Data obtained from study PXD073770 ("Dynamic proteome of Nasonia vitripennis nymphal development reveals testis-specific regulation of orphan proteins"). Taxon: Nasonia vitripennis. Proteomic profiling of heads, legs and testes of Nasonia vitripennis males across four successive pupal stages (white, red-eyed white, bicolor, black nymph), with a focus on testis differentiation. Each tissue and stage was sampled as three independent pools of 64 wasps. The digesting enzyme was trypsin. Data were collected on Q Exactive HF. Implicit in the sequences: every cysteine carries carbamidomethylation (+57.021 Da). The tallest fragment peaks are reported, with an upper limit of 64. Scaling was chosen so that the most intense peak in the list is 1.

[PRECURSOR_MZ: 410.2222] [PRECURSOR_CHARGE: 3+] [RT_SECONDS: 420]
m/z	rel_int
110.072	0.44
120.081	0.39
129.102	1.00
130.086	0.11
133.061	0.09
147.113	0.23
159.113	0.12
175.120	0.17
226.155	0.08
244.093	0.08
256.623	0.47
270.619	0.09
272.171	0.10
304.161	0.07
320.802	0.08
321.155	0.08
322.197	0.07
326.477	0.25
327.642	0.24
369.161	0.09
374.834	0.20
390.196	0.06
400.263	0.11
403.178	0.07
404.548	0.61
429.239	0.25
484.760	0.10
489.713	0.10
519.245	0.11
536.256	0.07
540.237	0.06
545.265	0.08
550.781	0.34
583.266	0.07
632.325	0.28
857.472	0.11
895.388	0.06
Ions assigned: 147.113 (y1), 390.196 (y3), 519.245 (y4), 632.325 (y5), 857.472 (y7), 429.239 (y7²⁺), 550.781 (y9²⁺), 129.102 (y1-H2O), 130.086 (y1-NH3), 484.760 (y8-NH3²⁺), 404.548 (prec-NH3³⁺)
Possible identities:
1. KDQPKLENEK (99%)
Elemental formula: C52H89N15O19
Calculated mass: 1227.6459 Da
Precursor error: -0.9 ppm
Intensity explained: 46%
Backbone bonds with an ion: 6 of 9
Species: Nasonia vitripennis
Measured neutral mass: 1227.645 Da
Residues the ladder does not order: D2-Q3, P4-K5, N8-E9